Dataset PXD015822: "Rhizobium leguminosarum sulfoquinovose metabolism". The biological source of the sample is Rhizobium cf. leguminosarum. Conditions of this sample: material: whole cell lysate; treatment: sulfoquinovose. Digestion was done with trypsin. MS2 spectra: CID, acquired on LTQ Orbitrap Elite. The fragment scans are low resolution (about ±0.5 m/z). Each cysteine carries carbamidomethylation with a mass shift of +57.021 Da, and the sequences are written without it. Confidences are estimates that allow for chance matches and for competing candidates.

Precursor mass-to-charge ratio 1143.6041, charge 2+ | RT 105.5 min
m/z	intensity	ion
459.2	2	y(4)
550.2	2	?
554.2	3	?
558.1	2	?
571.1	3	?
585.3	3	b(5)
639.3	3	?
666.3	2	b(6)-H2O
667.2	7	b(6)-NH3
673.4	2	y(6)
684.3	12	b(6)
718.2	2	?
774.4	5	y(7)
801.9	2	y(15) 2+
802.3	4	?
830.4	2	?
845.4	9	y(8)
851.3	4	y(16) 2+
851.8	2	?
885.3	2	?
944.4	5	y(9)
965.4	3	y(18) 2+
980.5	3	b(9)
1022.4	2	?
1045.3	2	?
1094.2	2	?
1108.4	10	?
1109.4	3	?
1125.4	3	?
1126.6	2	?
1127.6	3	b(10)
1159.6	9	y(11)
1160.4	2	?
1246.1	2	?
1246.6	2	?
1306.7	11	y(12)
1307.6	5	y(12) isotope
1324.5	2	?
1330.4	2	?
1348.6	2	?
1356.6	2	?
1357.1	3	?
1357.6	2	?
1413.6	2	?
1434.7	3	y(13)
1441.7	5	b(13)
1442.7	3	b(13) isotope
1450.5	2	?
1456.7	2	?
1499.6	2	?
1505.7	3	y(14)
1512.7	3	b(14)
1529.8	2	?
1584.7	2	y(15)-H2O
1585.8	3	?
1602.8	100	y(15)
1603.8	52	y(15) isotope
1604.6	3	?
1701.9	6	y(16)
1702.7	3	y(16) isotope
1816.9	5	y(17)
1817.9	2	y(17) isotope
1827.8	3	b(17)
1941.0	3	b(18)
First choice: LENIDVPAQFSQVATDVLAQK [0.99]
Mods: none | Precursor mass error: +1.5 ppm | Share of listed intensity explained: 76% | Bond coverage: 14 of 20 | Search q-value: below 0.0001 | Observed mass: 2285.194 Da | Stretches of unproven order: L1-N3, S11-Q12, D16-V17, A19-K21